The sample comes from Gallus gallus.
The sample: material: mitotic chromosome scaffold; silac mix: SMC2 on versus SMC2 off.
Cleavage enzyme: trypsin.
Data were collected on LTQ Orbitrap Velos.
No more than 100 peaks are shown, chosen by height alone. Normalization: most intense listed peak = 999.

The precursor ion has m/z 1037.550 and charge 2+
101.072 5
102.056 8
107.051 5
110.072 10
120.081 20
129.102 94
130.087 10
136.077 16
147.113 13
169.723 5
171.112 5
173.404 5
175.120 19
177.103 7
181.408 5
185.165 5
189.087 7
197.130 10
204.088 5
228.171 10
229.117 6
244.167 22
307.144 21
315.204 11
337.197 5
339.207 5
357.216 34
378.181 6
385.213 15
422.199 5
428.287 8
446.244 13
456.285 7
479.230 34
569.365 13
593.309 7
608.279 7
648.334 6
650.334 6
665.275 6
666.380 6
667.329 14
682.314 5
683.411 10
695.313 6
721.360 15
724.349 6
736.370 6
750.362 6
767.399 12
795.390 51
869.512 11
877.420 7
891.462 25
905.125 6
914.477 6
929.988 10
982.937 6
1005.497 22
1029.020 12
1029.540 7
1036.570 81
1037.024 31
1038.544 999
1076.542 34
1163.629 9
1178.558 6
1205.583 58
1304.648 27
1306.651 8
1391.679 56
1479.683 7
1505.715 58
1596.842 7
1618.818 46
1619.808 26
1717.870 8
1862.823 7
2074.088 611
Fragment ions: parent = 2074.088, y1-H2O = 129.102, y11 = 1205.583, y14 = 1505.715, y13 = 1391.679, y15 = 1618.818, b3 = 357.216, y4 = 479.230, y10 = 1076.542, y12 = 1304.648, y15 isotope = 1619.808, y8 = 891.462, y9 = 1005.497, y2 = 307.144, y6 = 721.360, y1 = 147.113, b5 = 569.365, parent-NH3^2 = 1029.020, b8 = 869.512, b2 = 228.171, b6 = 683.411, y1-NH3 = 130.087, y16 = 1717.870, a4 = 428.287, imm. E = 102.056, y5 = 608.279, b4 = 456.285, y3 = 378.181, b6-NH3 = 666.380, b3-H2O = 339.207
Proposed sequence: VKEVLNSVEANGILETAC[+57.0215]K
Match confidence: 99%
Chemical formula: C88H152N24O31S
Share of listed intensity explained: 46%
Bonds covered: 16 of 18
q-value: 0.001
Order not fixed by the main ion series: V1-K2, G12-I13